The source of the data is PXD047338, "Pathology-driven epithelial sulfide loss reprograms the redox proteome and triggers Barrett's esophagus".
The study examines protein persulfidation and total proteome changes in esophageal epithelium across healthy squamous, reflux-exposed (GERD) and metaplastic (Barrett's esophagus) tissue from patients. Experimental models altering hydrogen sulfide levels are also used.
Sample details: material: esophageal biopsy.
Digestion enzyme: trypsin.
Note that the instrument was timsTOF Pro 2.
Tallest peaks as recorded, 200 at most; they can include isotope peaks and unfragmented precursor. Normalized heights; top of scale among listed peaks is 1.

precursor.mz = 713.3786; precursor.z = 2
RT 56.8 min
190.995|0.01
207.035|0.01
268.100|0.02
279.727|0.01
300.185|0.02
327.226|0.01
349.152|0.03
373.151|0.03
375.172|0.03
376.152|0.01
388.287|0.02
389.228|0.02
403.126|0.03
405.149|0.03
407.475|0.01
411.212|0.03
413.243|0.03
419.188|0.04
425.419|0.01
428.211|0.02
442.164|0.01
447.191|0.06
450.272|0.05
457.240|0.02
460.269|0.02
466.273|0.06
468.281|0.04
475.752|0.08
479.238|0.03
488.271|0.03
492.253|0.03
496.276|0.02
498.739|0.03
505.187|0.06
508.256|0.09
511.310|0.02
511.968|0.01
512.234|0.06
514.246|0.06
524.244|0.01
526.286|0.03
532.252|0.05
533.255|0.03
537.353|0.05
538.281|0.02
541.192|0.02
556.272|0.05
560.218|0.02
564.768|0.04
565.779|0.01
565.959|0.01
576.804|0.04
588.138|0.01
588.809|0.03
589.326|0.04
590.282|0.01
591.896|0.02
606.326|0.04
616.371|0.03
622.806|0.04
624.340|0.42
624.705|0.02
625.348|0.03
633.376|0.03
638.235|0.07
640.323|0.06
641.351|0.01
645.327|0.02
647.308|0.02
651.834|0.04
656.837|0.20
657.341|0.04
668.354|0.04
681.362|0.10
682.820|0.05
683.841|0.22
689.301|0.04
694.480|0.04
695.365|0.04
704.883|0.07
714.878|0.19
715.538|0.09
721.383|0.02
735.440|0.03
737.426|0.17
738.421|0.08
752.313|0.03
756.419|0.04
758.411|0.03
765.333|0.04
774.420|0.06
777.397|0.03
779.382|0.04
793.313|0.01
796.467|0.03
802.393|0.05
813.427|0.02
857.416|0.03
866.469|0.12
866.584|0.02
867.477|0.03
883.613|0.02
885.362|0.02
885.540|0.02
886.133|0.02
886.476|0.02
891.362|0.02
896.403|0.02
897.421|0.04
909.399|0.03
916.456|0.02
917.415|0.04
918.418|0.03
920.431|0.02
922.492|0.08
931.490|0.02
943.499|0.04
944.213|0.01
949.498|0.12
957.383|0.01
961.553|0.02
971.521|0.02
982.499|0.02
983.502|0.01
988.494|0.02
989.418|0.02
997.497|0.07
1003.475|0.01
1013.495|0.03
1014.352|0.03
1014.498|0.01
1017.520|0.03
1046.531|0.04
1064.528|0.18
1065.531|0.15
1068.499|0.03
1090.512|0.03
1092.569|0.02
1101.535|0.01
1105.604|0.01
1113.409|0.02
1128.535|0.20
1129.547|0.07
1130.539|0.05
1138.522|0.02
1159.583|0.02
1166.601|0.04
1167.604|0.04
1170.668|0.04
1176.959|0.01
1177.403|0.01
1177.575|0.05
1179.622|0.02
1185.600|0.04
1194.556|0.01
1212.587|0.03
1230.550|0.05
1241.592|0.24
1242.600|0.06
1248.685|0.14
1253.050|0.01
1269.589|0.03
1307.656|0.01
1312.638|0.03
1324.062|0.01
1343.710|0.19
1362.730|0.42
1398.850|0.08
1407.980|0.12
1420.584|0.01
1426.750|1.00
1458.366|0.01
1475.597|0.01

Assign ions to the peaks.
466.273 is y3; 624.340 is y5; 737.426 is y6; 866.469 is y7; 1013.495 is y8; 1128.535 is y9; 564.768 is y9^2; 1241.592 is y10; 1312.638 is y11; 656.837 is y11^2; 413.243 is b4; 689.301 is b6; 802.393 is b7; 640.323 is b11^2; 606.326 is y5-18; 949.498 is y8-64; 498.739 is y8-17^2; 1064.528 is y9-64; 496.276 is b5-64; 376.152 is LDM(ox) internal; 447.191 is ALDM(ox) internal; 625.348 is y5+i; 657.341 is y11^2+i; 867.477 is y7+i; 1014.498 is y8+i; 1065.531 is y9-64+i; 1129.547 is y9+i; 1242.600 is y10+i

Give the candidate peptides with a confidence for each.
LALDM(ox)EISAYRK
P(correct): 0.99
Lower-ranked matches: n/a

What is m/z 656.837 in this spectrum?
The peak at m/z 656.837 comes from y11^2, that is, the last 11 residues (ALDMEISAYRK), charge 2+.

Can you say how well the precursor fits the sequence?
The error is +6.5 ppm, given a calculated m/z of 713.3740.

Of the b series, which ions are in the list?
b4, b6, b7 and b11.

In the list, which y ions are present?
y3, y5, y6, y7, y8, y9, y10 and y11.